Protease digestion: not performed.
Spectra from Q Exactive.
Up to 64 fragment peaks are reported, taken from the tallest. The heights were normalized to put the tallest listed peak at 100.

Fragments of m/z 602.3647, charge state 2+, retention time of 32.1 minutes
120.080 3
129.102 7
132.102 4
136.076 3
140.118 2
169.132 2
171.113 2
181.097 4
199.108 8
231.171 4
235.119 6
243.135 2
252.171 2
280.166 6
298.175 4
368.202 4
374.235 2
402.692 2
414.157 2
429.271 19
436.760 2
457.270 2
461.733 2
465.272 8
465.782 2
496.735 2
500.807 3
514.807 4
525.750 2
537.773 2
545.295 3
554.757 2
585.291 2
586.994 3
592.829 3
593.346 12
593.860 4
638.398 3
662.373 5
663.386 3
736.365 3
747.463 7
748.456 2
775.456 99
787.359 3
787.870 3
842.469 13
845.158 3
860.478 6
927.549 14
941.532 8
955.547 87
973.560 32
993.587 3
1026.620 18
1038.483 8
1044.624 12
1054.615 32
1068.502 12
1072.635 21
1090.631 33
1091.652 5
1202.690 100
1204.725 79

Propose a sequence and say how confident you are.
IPIRTGHPTVL
Reliability: 99%
Close rivals: n/a

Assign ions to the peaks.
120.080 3 none
129.102 7 none
132.102 4 y1
136.076 3 none
140.118 2 none
169.132 2 none
171.113 2 int(PT-CO)
181.097 4 int(PT-H2O)
199.108 8 int(PT)
231.171 4 y2
235.119 6 int(HP)
243.135 2 none
252.171 2 none
280.166 6 int(PTV-H2O)
298.175 4 int(PTV)
368.202 4 none
374.235 2 none
402.692 2 none
414.157 2 none
429.271 19 y4
436.760 2 b8++
457.270 2 none
461.733 2 none
465.272 8 none
465.782 2 none
496.735 2 none
500.807 3 none
514.807 4 none
525.750 2 none
537.773 2 none
545.295 3 none
554.757 2 none
585.291 2 none
586.994 3 none
592.829 3 none
593.346 12 none
593.860 4 none
638.398 3 b6
662.373 5 int(PIRTGH)
663.386 3 none
736.365 3 none
747.463 7 a7
748.456 2 none
775.456 99 b7
787.359 3 none
787.870 3 none
842.469 13 none
845.158 3 none
860.478 6 none
927.549 14 none
941.532 8 none
955.547 87 b9-H2O
973.560 32 b9
993.587 3 y9
1026.620 18 none
1038.483 8 none
1044.624 12 none
1054.615 32 b10-H2O
1068.502 12 none
1072.635 21 b10
1090.631 33 y10
1091.652 5 none
1202.690 100 none
1204.725 79 none

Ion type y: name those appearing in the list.
y1, y2, y4, y9 and y10.

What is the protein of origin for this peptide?
Centriolar coiled-coil protein of 110 kDa (CCP110, O43303), residues 325 to 335.

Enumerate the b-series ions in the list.
b6, b7, b8, b9 and b10.